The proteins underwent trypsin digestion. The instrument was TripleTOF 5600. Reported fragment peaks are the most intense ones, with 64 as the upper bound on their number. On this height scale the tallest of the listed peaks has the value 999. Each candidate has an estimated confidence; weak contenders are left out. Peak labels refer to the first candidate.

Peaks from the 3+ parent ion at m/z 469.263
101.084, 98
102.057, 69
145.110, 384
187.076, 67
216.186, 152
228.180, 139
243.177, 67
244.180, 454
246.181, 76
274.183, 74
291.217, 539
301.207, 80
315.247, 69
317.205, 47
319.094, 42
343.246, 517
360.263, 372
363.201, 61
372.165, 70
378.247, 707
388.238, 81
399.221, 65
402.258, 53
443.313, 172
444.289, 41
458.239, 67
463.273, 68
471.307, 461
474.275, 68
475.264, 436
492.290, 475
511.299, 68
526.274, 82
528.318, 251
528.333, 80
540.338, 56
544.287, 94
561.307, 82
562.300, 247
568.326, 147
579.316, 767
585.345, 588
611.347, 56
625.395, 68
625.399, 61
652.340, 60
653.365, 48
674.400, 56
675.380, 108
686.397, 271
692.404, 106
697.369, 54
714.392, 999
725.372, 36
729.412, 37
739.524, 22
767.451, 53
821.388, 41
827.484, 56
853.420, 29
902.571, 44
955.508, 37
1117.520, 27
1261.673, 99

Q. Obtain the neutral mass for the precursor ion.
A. The expression (m/z − 1.00728) × 3 evaluates to 1404.767 Da.

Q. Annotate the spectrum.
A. 145.110 is tag ion, 216.186 is a1, 244.180 is b1, 291.217 is y1, 315.247 is a2, 343.246 is b2, 378.247 is y2, 443.313 is a3, 463.273 is prec-H2O+++, 471.307 is b3, 474.275 is y3-H2O, 475.264 is y3-NH3, 492.290 is y3, 511.299 is b4-NH3, 528.333 is b4, 561.307 is y4-H2O, 562.300 is y4-NH3, 568.326 is b5-NH3, 579.316 is y4, 585.345 is b5, 674.400 is y5-H2O, 675.380 is y5-NH3, 686.397 is a6, 692.404 is y5, 697.369 is b6-NH3, 714.392 is b6, 827.484 is b7

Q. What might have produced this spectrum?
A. (itraq4)-VVQGGELSNSK(itraq4) 99%

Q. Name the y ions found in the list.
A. y1, y2, y3, y4 and y5.

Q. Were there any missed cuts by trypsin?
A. No, none.